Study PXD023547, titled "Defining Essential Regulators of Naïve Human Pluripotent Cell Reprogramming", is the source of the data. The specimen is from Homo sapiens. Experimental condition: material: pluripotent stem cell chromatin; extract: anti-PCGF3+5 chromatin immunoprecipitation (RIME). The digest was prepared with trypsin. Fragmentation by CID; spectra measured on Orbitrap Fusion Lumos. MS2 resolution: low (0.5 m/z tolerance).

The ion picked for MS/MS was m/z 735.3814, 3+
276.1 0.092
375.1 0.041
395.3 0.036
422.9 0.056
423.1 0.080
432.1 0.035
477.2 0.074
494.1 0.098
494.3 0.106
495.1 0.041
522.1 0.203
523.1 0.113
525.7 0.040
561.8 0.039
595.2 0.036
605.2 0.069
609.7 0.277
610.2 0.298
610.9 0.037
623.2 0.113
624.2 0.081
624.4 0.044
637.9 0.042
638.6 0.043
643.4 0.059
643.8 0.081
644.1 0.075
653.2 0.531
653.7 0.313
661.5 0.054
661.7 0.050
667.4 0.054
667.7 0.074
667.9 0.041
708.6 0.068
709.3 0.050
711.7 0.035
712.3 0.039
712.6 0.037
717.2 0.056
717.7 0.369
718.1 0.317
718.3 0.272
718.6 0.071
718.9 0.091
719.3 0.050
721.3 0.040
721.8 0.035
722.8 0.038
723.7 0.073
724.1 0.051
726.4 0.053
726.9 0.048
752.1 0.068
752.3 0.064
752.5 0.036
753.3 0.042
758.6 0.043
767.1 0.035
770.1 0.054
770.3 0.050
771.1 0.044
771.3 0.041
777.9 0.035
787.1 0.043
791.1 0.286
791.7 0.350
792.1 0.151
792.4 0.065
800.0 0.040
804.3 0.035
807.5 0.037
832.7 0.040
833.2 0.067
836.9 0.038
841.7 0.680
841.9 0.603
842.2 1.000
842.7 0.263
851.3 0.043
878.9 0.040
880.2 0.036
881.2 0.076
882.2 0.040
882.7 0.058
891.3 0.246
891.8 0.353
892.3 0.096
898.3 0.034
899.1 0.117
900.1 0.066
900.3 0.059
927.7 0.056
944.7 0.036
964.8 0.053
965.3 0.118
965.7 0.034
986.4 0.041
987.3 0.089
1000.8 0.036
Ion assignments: 432.1 [y4], 610.2 [y9(2+)], 653.2 [y10(2+)], 717.7 [y11(2+)], 791.7 [y12(2+)], 842.2 [y13(2+)], 891.8 [y14(2+)], 965.3 [y15(2+)], 643.8 [y15(3+)], 276.1 [b3], 423.1 [b4], 522.1 [b5], 623.2 [b6], 770.3 [b7], 899.1 [b8], 986.4 [b9], 494.1 [a5 or b9(2+)], 900.1 [b8+i]
Best hit: GFAFVTFESPADAK(tmtpro)DAAR (near certain, 99%)
Modified residues: a TMTpro tag on K14 | Mass error: -0.5 ppm | Intensity explained: 36% | Stretches of unproven order: G1-A3, P10-K14, D15-R18